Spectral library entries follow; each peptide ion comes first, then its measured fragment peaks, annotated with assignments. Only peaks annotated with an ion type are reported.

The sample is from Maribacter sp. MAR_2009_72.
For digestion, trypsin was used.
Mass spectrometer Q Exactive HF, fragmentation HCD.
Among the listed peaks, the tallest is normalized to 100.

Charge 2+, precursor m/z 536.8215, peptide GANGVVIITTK
[84.081, 12.2] <immonium K-NH3>|[86.097, 23.2] <immonium L/I>|[87.056, 36.3] <immonium N>|[101.071, 37.1] <a2>|[129.066, 26.6] <b2>|[129.102, 32.9] <y1-H2O>|[130.086, 7.5] <y1-NH3>|[147.112, 17.4] <y1>
[172.071, 18.7] <internal NG>|[186.087, 6.1] <internal AN>|[213.160, 10.2] <internal VI>|[225.098, 16.8] <b3-H2O>|[230.150, 5.7] <y2-H2O>|[243.109, 5.7] <b3>|[248.160, 14.9] <y2>|[271.139, 21.4] <internal NGV>
[300.129, 20.6] <b4>|[349.208, 48.1] <y3>|[371.205, 11.8] <a5>|[382.173, 13.2] <b5-NH3>|[399.198, 6.0] <b5>|[462.292, 28.3] <y4>|[527.819, 7.8] <precursor-H2O++>|[575.375, 41.9] <y5>
[656.436, 5.4] <y6-H2O>|[674.444, 100.0] <y6>|[773.517, 15.2] <y7>|[830.534, 17.8] <y8>|[944.569, 4.9] <y9>
Assignment confidence: highly likely
Other contenders: GANGVVLITTK [less likely]

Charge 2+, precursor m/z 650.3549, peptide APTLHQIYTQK
[101.071, 42.3] <immonium Q>|[110.071, 28.2] <immonium H>|[129.102, 100.0] <y1-H2O>|[130.086, 43.2] <y1-NH3>|[136.076, 30.1] <immonium Y>|[141.102, 61.4] <a2>|[147.113, 89.6] <y1>|[169.097, 53.3] <b2>
[242.149, 50.8] <a3>|[252.133, 33.8] <b3-H2O>|[257.160, 19.5] <y2-H2O>|[258.144, 37.2] <y2-NH3>|[266.122, 22.7] <internal HQ>|[270.145, 63.4] <b3>|[275.171, 18.2] <y2>|[355.231, 18.9] <a4>
[365.218, 20.3] <b4-H2O>|[376.218, 52.7] <y3>|[379.208, 19.4] <internal LHQ>|[383.227, 18.5] <b4>|[459.245, 32.5] <y7++>|[520.288, 30.7] <b5>|[521.275, 25.0] <y4-H2O>|[539.282, 56.0] <y4>
[557.306, 22.7] <y9-H2O++>|[614.835, 53.7] <y10++>|[641.355, 80.2] <precursor-H2O++>|[641.848, 50.2] <precursor-NH3++>|[648.348, 36.6] <b6>|[652.362, 29.6] <y5>|[744.397, 70.8] <b7-NH3>|[761.438, 36.3] <b7>
[763.398, 27.1] <y6-NH3>|[780.426, 52.5] <y6>|[900.455, 20.1] <y7-NH3>|[917.481, 89.3] <y7>|[1025.539, 17.3] <b9>|[1030.559, 29.3] <y8>|[1131.614, 44.7] <y9>
Assignment confidence: almost certain

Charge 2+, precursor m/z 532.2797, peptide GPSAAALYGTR
[86.097, 15.5] <immonium L/I>|[115.086, 4.3] <internal AA-CO>|[127.086, 76.2] <a2>|[131.081, 4.2] <internal SA-CO>|[143.081, 4.0] <internal AA>|[155.081, 54.6] <b2>|[157.096, 4.2] <internal PS-CO>|[158.092, 4.0] <y1-NH3>
[159.077, 6.6] <internal SA>|[167.080, 8.5] <internal PS-H2O>|[175.119, 16.0] <y1>|[185.092, 8.5] <internal PS>|[214.118, 7.0] <a3>|[224.103, 35.4] <b3-H2O>|[242.113, 28.7] <b3>|[285.155, 12.8] <a4>
[295.140, 25.7] <b4-H2O>|[313.149, 8.2] <b4>|[327.164, 7.2] <internal PSAA>|[333.187, 25.9] <y3>|[356.191, 9.1] <a5>|[366.177, 13.8] <b5-H2O>|[384.184, 9.1] <b5>|[427.227, 4.3] <a6>
[437.213, 7.6] <b6-H2O>|[446.237, 5.7] <y9-H2O++>|[455.226, 4.8] <b6>|[496.250, 47.4] <y4>|[523.275, 6.8] <precursor-H2O++>|[550.298, 4.6] <b7-H2O>|[609.333, 54.5] <y5>|[680.371, 98.4] <y6>
[751.407, 100.0] <y7>|[822.444, 45.6] <y8>|[909.476, 61.7] <y9>
Assignment confidence: almost certain